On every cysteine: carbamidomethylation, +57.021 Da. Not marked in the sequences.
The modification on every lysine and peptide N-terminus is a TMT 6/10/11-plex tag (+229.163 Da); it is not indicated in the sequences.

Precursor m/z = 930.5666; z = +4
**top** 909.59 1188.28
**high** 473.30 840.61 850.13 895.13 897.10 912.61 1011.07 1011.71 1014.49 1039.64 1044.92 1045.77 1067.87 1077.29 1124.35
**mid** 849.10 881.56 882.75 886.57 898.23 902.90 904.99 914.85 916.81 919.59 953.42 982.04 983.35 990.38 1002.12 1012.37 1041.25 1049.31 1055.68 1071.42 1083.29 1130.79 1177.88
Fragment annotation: 473.30 = y2, 840.61 = b11++, 850.13 = y10++, 897.10 = b12++, 953.42 = b13++, 1002.12 = b14-H2O++, 1011.07 = b14++, 1044.92 = y5, 1067.87 = b15++, 1083.29 = b22+++, 1124.35 = b16++, 1177.88 = y16++
Interpretation: TLNSSYKLSLNLLDLIWLEKTIPK
How sure: 99%
Modified residues: only the fixed ones
Formula: C163[13C]16H296N34[15N]4O45
Monoisotopic mass: 3718.2460 Da
Precursor mass error: -2.3 ppm
Cleavages seen: 9 of 23
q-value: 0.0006
Precursor neutral mass: 3718.237 Da
Stretches of unproven order: T1-L8, S9-N11, W17-E19, K20-I22, P23-K24

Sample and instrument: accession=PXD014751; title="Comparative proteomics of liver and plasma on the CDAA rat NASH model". The biological source of the sample is Rattus norvegicus. Experimental condition: strain: Han Wistar (RjHan:WI); time: 12 weeks on diet; diet: CDAA and CSAA animals mixed in one TMT plex. Cleavage enzyme: trypsin. Spectra were acquired by CID fragmentation; the instrument was Orbitrap Fusion Lumos. Expect fragment mass errors of up to 0.5 m/z.